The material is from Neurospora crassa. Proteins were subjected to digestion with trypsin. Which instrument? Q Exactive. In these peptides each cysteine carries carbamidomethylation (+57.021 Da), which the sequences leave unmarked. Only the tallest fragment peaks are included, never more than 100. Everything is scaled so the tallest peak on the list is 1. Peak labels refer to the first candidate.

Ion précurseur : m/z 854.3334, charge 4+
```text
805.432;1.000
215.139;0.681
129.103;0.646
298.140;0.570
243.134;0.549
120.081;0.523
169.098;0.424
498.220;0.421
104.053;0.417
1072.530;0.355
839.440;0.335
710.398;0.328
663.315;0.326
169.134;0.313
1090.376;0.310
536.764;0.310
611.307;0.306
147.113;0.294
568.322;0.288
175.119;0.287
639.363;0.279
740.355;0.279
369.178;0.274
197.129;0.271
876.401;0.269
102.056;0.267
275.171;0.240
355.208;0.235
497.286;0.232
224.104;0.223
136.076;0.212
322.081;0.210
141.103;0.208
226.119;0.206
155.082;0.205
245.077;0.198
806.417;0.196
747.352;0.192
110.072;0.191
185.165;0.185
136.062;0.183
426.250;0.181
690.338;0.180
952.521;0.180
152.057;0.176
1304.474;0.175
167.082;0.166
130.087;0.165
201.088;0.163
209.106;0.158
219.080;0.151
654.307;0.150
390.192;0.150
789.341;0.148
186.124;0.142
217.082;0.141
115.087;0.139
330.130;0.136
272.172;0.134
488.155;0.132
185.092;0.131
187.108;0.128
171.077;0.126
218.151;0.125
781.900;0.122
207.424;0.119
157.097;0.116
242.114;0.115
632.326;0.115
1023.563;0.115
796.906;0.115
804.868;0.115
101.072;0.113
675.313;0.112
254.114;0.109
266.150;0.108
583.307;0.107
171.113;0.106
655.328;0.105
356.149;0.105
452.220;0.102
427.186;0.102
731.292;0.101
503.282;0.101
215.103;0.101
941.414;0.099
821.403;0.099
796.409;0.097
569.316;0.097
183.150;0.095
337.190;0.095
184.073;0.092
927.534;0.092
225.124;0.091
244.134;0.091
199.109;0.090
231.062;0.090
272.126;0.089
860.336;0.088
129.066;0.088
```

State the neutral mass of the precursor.
3413.304 Da; that is (m/z − 1.00728) times 4.

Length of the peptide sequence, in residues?
31 residues long.

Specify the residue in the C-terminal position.
Lysine, i.e. K.

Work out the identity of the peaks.
101.072 Q immonium | 102.056 E immonium | 104.053 M immonium | 110.072 H immonium | 129.103 y1-18 | 130.087 y1-17 | 147.113 y1 | 218.151 y2 | 226.119 b2-18 | 244.134 b2 | 254.114 int(EAA-18) | 272.126 int(EAA) | 330.130 int(DDV) | 355.208 y3 | 356.149 b3-17 | 426.250 y4 | 497.286 y5 | 503.282 y11-18(2+) | 568.322 y6 | 639.363 y7 | 710.398 y8 | 731.292 b6 | 747.352 y15-18(2+) | 839.440 y9 | 860.336 b7 | 941.414 y19-98(2+) | 952.521 y10 | 1023.563 y11 | 1090.376 b9 | 1304.474 b11

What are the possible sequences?
KDEDQDEDDVDMGDES[+79.9663]EDDEALEAAAAAHAK - secure, 99%

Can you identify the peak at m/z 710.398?
The identity of the m/z 710.398 peak is y8: the last 8 residues (AAAAAHAK), charge 1+.

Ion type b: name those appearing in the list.
b2, b6, b7, b9 and b11.

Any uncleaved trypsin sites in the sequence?
Yes, 1: after K1.

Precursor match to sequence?
The m/z should be 854.3294 in theory, so the error is +4.6 ppm.